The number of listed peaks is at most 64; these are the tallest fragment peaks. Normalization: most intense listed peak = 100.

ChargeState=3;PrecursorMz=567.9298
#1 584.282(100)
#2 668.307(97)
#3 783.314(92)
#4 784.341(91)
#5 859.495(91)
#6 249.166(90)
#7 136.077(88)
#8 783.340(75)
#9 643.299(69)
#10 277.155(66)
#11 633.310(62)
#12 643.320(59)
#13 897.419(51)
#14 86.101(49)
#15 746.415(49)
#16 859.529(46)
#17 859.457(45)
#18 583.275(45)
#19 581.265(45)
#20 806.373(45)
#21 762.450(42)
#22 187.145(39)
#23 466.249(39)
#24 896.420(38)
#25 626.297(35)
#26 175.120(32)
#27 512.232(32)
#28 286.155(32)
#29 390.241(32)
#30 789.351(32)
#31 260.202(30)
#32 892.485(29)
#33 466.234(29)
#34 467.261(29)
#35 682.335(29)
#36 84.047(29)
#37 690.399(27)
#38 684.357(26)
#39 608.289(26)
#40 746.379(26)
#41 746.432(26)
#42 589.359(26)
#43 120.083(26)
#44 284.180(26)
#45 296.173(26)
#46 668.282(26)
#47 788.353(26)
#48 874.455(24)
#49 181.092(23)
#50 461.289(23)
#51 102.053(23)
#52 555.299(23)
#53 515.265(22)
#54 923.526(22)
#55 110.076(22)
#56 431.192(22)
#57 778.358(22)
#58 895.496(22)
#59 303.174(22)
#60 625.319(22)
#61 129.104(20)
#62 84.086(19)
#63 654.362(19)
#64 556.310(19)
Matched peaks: 175.120 is y1 | 303.174 is y2 | 466.234 is y3 | 581.265 is y4 | 668.307 is y5 | 783.314 is y6 | 896.420 is y7 | 643.299 is b6 | 806.373 is b7 | 286.155 is y2-NH3 | 778.358 is y13-H2O 2+ | 788.353 is b7-H2O | 789.351 is b7-NH3 | 136.077 is imm(Y)
Proposed sequence: QALNTDYLDSDYQR, 99%
Modifications: none
Elemental formula: C72H108N20O28
Theoretical neutral mass: 1700.7642 Da
Precursor error: +2.0 ppm
Intensity explained: 26%
Backbone bonds with an ion: 8 of 13
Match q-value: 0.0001
Protein: Endonuclease domain-containing 1 protein (ENDOD1, O94919)
Precursor neutral mass: 1700.768 Da
Order not shown by the fragments: Q1-D6

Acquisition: Taxonomy: Homo sapiens. Digest: trypsin. Which instrument? TripleTOF 5600.